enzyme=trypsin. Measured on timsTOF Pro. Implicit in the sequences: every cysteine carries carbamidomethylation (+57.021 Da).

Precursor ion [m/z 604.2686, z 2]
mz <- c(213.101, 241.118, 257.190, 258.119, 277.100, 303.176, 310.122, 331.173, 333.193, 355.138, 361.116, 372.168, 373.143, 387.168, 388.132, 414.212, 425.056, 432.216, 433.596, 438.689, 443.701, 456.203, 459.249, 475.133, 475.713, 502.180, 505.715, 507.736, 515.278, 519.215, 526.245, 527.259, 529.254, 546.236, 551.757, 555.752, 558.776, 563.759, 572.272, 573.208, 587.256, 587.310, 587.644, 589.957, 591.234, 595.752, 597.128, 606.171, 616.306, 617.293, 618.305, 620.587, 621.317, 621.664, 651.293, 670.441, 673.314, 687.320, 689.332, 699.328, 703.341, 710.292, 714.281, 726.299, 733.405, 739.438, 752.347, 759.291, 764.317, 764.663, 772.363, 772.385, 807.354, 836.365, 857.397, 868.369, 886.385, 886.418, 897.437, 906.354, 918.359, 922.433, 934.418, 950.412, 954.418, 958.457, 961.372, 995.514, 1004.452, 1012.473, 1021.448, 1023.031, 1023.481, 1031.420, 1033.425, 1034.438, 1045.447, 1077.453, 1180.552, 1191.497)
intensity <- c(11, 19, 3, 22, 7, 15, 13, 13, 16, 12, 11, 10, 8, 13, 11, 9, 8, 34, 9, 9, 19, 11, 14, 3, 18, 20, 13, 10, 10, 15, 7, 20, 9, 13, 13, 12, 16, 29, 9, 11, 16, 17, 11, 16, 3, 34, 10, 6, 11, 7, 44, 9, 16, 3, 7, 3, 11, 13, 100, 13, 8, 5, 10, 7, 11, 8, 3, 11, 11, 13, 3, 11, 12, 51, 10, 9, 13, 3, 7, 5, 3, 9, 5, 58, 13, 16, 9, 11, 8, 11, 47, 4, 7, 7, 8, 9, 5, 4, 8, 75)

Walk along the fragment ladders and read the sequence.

The precursor at m/z 604.2686, charge 2+, has a neutral mass of 1206.523 Da.

For the y series, read from the C-terminus and start from water plus a proton (19.018):
y2 303.176: +284.158 = perhaps Q + R (order unknown)
y3 432.216: +129.040 = E
y4 618.305: +186.089 = W
y5 689.332: +71.027 = A
y6 836.365: +147.033 = M(+15.99)
y7 950.412: +114.047 = N
y8 1021.448: +71.036 = A
From the last y ion up to MH+: 186.08 = W

b ladder (N-terminus first), start = proton (1.007):
b2 258.119: +257.112 = perhaps A + W, or E + Q (order unknown)
b3 372.168: +114.049 = N
b ion 1033.425: +661.257 = a stretch of undetermined residues
Last b -> MH+ - H2O (whole peptide): 156.09 = R

Joining the ladders at b 1033.425 and y 303.176: 128.06 = Q

matched_peptide = WANM[+15.9949]AWEQR; calculated_mass = 1206.524 Da.

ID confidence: secure
Peaks accounted for: 258.12 b2, 303.18 y2, 355.14 b3-NH3, 372.17 b3, 414.21 y3-H2O, 432.22 y3, 475.71 y7 2+, 502.18 b4-NH3, 572.27 prec-CH4SO 2+, 573.21 b5-NH3, 595.75 prec-NH3 2+, 618.31 y4, 689.33 y5, 759.29 b6-NH3, 836.37 y6, 886.42 y7-CH4SO, 950.41 y7, 1021.45 y8, 1033.43 b8